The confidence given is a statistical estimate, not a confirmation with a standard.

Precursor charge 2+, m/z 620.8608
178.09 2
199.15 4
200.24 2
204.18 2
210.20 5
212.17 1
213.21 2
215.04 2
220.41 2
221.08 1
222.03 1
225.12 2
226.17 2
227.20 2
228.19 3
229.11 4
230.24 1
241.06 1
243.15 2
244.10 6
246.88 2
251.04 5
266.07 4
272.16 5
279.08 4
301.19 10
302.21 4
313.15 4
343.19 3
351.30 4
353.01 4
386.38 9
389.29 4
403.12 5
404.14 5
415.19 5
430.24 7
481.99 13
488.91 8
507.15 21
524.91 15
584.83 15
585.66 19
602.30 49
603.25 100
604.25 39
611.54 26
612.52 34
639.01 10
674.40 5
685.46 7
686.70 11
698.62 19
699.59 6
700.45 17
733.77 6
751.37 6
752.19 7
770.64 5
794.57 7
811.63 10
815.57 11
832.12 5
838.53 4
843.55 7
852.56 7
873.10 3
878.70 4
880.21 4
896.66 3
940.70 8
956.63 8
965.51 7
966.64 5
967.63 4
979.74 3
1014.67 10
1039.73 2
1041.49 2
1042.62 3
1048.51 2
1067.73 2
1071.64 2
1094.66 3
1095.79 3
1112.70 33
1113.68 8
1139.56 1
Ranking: {"KDE(+57.02)IPVLLEK": "30%", "KD(+57.02)EIPVLLEK": "10%"}
The doubt is over which residue is modified.
Measured neutral mass: 1239.707 Da
Marked peaks for the leading candidate: 389.29 -> y3, 301.19 -> y5 2+, 698.62 -> y6, 811.63 -> y7, 1112.70 -> y9, 244.10 -> b2, 430.24 -> b3, 852.56 -> b7, 965.51 -> b8, 794.57 -> y7-NH3, 979.74 -> y8-H2O, 699.59 -> y6 13C, 966.64 -> b8 13C, 1113.68 -> y9 13C

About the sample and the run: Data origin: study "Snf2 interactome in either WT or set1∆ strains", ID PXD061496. The origin of the sample is Saccharomyces cerevisiae. Sample details: material: Snf2-GFP affinity purification; extract: GFP nanobody pull-down, in-gel trypsin digest. Enzyme used for proteolysis: trypsin. Instrument = Orbitrap Fusion. Fragment m/z values are accurate only to about 0.5.